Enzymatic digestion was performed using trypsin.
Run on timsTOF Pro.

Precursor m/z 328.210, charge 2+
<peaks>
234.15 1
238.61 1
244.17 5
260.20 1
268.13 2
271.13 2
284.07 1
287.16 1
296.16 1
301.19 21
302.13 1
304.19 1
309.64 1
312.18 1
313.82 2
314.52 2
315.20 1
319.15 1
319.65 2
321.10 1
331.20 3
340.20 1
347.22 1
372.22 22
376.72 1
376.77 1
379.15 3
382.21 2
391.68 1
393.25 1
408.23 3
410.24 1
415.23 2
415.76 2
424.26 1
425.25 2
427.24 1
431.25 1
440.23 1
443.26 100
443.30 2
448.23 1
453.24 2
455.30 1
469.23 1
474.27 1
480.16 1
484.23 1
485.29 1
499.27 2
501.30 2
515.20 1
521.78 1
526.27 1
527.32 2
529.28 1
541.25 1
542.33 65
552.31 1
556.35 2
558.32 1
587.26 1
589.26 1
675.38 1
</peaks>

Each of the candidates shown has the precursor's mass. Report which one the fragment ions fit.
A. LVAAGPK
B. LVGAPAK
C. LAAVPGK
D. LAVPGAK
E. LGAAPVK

A = LVAAGPK. Matched b and y ions stand at 5 for A, 3 for B, 2 for C, 2 for D and 2 for E.

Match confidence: 99%
Identified fragments: 244.17 (y2+), 301.19 (y3+), 372.22 (y4+), 443.26 (y5+), 542.33 (y6+)